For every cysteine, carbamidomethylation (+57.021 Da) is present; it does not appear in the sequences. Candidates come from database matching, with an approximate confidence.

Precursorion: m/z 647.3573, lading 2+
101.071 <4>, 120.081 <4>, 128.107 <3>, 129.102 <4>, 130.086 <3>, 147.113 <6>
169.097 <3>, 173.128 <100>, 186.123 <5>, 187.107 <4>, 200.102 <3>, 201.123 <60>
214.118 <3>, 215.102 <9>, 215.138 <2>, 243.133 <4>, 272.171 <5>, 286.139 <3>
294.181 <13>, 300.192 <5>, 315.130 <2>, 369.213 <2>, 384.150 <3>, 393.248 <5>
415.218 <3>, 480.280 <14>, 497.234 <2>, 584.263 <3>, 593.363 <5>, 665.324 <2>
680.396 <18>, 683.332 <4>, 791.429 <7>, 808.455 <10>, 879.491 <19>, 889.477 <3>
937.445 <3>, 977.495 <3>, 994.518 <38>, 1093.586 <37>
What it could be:
  SIVDAQSLSVFK (near certain)
Mods: none
Chemical formula: C58H96N14O19
Precursor mass error: +1.9 ppm
Explained intensity: 91%
Bond coverage: 10 of 11
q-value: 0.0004
From protein: Protocadherin-like protein (LOC116305383, A0A6P8IZC5)
Neutral mass: 1292.700 Da
Labelled peaks:
101.071 <4> = Q immonium, 120.081 <4> = F immonium, 128.107 <3> = n/a, 129.102 <4> = y1-H2O, 130.086 <3> = y1-NH3, 147.113 <6> = y1
169.097 <3> = internal SV-H2O, 173.128 <100> = a2, 186.123 <5> = n/a, 187.107 <4> = internal SV, 200.102 <3> = internal AQ, 201.123 <60> = b2
214.118 <3> = n/a, 215.102 <9> = internal VD, 215.138 <2> = n/a, 243.133 <4> = n/a, 272.171 <5> = n/a, 286.139 <3> = internal VDA
294.181 <13> = y2, 300.192 <5> = b3, 315.130 <2> = internal DAQ, 369.213 <2> = n/a, 384.150 <3> = n/a, 393.248 <5> = y3
415.218 <3> = b4, 480.280 <14> = y4, 497.234 <2> = n/a, 584.263 <3> = n/a, 593.363 <5> = y5, 665.324 <2> = n/a
680.396 <18> = y6, 683.332 <4> = b7-H2O, 791.429 <7> = y7-NH3, 808.455 <10> = y7, 879.491 <19> = y8, 889.477 <3> = n/a
937.445 <3> = n/a, 977.495 <3> = y9-NH3, 994.518 <38> = y9, 1093.586 <37> = y10

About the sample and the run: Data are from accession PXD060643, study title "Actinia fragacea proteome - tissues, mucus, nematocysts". The sample under study is from Actinia fragacea. Sample conditions: extract: SDT buffer protein extract, trypsin digest. enzyme=trypsin. Which instrument? Q Exactive HF.